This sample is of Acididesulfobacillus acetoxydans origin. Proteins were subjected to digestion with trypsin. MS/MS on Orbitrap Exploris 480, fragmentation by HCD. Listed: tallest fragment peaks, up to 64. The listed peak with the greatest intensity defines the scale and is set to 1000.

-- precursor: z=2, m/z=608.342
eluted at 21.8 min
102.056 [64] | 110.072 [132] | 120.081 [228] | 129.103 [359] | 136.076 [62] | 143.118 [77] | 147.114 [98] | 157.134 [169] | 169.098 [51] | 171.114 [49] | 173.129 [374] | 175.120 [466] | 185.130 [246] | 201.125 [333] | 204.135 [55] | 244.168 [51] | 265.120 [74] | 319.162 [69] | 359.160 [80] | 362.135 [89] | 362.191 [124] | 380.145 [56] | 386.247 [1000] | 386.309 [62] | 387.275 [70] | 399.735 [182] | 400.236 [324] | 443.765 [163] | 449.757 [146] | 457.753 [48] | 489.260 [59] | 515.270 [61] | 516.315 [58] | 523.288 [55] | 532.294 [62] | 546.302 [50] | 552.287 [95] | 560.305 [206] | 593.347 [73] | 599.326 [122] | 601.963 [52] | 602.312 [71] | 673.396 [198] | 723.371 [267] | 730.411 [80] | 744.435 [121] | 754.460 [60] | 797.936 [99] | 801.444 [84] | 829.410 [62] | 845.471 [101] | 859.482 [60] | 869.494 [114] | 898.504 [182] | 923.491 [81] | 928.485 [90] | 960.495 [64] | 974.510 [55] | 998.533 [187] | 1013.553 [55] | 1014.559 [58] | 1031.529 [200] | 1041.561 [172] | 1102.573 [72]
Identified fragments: y1 +K 147.114; y2 +G 204.135; y3 +N(deam) 319.162; y6 +GAI 560.305; y7 +I 673.396; y8 +A 744.435; y9 +T 845.471; y10 +D 960.495; y11 +A 1031.529; y12 +A 1102.573; b2 +LA 185.130; y1-H2O 129.103; a2 157.134; precursor-H2O^2+ 599.326
Top hit: LAADTAIGAIN(deam)GK
Confidence: 0.90
Next best: n/a
Matched intensity: 24%; Cleavages seen: 10 of 12; Neutral mass: 1214.669 Da